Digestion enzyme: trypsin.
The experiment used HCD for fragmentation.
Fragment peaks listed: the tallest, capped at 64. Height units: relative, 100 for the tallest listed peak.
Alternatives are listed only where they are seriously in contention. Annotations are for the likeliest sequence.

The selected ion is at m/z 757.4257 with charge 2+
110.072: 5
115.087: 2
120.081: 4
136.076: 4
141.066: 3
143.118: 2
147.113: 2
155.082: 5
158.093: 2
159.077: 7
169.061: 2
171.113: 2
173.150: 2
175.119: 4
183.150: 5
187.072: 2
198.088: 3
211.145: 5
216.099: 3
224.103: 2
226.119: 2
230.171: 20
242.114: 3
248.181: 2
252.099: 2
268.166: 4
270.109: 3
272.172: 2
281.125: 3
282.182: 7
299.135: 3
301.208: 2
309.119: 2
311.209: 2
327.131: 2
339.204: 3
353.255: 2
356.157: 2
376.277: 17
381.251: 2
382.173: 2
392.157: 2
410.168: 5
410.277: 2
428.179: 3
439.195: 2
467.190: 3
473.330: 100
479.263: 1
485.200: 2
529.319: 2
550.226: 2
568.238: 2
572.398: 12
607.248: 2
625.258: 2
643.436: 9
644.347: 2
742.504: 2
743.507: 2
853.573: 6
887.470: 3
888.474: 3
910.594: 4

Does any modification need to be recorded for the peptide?
Yes. Modification list: a TMT 6/10/11-plex tag on K14.

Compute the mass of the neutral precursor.
1512.837 Da, from (m/z − 1.00728) × 2.

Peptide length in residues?
It has 14 residues.

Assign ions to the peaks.
y(1): 376.277
y(2): 473.330
y(3): 572.398
y(4): 643.436
y(6): 853.573
y(7): 910.594
b(2): 187.072
b(2)-H2O: 169.061
b(3)-H2O: 270.109
b(4)-H2O: 327.131
b(5)-H2O: 428.179
b(6)-H2O: 485.200
a(2): 159.077
int. AV-CO: 143.118
int. GP: 155.082
int. AV: 171.113
int. PL-CO: 183.150
int. GTG-H2O: 198.088
int. PL: 211.145
int. GTG: 216.099
int. GPL: 268.166
int. PLA: 282.182
int. GPLA: 339.204
int. PLAV: 381.251
whole tag: 230.171

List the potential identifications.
{"EGTGTGTGPLAVPK(tmt)": "very strong"}

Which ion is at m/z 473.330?
The peak at m/z 473.330 is the ion y(2), which here means the last 2 residues (PK), charge 1+.

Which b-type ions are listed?
b2.

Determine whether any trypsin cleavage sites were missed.
No, none.

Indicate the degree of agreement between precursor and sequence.
Theoretical m/z = 757.4248, thus error = +1.2 ppm.